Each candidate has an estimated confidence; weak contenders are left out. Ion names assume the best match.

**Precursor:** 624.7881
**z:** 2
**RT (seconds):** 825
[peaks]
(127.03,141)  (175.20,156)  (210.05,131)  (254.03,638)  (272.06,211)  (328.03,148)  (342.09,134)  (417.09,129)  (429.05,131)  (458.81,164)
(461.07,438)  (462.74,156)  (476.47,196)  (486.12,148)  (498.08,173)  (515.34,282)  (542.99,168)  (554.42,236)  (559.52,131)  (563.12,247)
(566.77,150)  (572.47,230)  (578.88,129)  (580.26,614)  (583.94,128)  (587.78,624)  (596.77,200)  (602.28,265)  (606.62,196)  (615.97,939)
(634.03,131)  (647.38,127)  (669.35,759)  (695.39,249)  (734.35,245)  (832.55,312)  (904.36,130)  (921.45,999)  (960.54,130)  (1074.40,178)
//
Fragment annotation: 175.20 -> y1 +R; 580.26 -> y5; 695.39 -> y6 +D; 921.45 -> y8 +PE; 461.07 -> y8++; 554.42 -> b4; 669.35 -> b5 +D; 832.55 -> b6 +Y; 960.54 -> b7 +Q; 1074.40 -> b9 +GG; 615.97 -> precursor-H2O++
ID: (+57.02)-NRPEDYQGGR
Confidence: 65%
Not ruled out: none in contention

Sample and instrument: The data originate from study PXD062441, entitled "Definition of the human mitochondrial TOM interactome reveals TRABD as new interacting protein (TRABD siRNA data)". The sample was taken from Homo sapiens. SILAC-labelled HEK293 Flp-In T-REx cells, siRNA knockdown for 72 h, equal lysate amounts mixed, urea lysis, reduction/alkylation, tryptic in-solution digestion; Vanquish Neo UHPLC coupled to Orbitrap Ascend Tribrid. Conditions of this sample: strain: HEK293 Flp-In T-REx; material: whole cell lysate; medium: SILAC DMEM high glucose with 10% dialyzed FBS; time: 72 h after siRNA transfection; silac mix: TRABD siRNA versus non-targeting siRNA. Digestion of the proteins employed trypsin. The mass spectrometer used was Orbitrap Ascend, with HCD as the fragmentation method. The fragment scans are low resolution (about ±0.5 m/z).